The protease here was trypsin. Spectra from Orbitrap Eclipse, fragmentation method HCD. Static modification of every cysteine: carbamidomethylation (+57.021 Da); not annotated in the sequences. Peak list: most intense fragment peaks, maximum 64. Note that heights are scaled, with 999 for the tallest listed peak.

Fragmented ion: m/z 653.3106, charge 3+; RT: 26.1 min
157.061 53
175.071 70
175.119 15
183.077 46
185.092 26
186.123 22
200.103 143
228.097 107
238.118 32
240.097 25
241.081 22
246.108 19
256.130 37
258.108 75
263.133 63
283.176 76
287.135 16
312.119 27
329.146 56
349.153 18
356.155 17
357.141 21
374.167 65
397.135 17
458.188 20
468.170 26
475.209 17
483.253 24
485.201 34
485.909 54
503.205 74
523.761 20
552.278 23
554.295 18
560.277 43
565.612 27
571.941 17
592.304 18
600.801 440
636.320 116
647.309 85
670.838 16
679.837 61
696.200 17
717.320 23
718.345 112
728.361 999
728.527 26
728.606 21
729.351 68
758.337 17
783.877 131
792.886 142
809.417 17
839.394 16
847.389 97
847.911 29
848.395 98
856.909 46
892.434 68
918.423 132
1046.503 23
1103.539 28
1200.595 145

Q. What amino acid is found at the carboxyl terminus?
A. R, that is, arginine.

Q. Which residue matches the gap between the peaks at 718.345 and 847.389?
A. A residue mass of 129.043, that of glutamate (E), matches the observed gap of 129.044.

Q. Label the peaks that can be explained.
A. {"y1+": 175.119, "y5+": 560.277, "y6+": 647.309, "y7+": 718.345, "y8+": 847.389, "y9+": 918.423, "y10++": 523.761, "y11+": 1103.539, "y11++": 552.278, "y12+": 1200.595, "y12++": 600.801, "y13++": 636.320, "y14++": 679.837, "y15++": 728.361, "y16++": 792.886, "y17++": 856.909, "y18++": 892.434, "b2+": 175.071, "b3+": 246.108, "b4+": 374.167, "b5+": 503.205, "b8+": 758.337, "y14-H2O++": 670.838, "y16-H2O++": 783.877, "y17-H2O++": 847.911, "y17-NH3++": 848.395, "b2-H2O+": 157.061, "b3-H2O+": 228.097, "b4-H2O+": 356.155, "b4-NH3+": 357.141, "b5-H2O+": 485.201, "PS internal": 185.092, "GK internal": 186.123, "AQ internal": 200.103, "PSA-H2O internal": 238.118, "QE-H2O internal": 240.097, "PSA internal": 256.130, "QE internal": 258.108, "PGK internal": 283.176, "SAQ internal": 287.135, "AQE internal": 329.146, "PGKAE internal": 483.253, "PGKAEA internal": 554.295}

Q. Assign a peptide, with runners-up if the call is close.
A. SSAQEPSAPGKAEASGEQAR (99%)